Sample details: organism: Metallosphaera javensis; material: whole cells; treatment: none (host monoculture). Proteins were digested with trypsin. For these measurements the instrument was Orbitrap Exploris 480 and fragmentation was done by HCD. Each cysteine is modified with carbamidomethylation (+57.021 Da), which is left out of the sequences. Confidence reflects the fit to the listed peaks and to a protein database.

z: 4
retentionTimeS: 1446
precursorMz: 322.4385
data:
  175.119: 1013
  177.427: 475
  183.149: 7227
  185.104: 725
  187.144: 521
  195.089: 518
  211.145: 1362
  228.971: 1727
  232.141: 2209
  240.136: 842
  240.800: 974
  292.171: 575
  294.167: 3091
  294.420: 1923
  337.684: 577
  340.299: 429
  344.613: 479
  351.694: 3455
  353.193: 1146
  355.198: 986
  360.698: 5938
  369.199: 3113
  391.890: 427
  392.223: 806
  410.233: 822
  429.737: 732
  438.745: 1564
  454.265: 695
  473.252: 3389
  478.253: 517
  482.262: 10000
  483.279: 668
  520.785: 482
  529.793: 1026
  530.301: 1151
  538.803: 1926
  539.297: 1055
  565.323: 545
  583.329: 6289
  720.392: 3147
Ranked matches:
* LPISGVHTLHGR, probability 99%
PTMs: none
Formula: C57H95N19O15
Monoisotopic mass: 1285.7255 Da
Precursor mass error: -0.5 ppm
Matched intensity: 85%
Backbone bonds with an ion: 10 of 11
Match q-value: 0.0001
What each peak is: 175.12 = y1 +R | 232.14 = y2 +G | 369.20 = y3 +H | 185.10 = y3^2 | 583.33 = y5 +TL | 292.17 = y5^2 | 720.39 = y6 +H | 360.70 = y6^2 | 240.80 = y6^3 | 410.23 = y7^2 +V | 438.75 = y8^2 +G | 482.26 = y9^2 +S | 538.80 = y10^2 +I | 391.89 = y11^3 +P | 294.17 = y11^4 | 211.15 = b2 +LP | 565.32 = y5-H2O | 351.69 = y6-H2O^2 | 429.74 = y8-H2O^2 | 473.25 = y9-H2O^2 | 529.79 = y10-H2O^2 | 183.15 = a2 | 195.09 = int. HG | 355.20 = int. PISG | 454.27 = int. PISGV | 294.42 = y11^4 isotope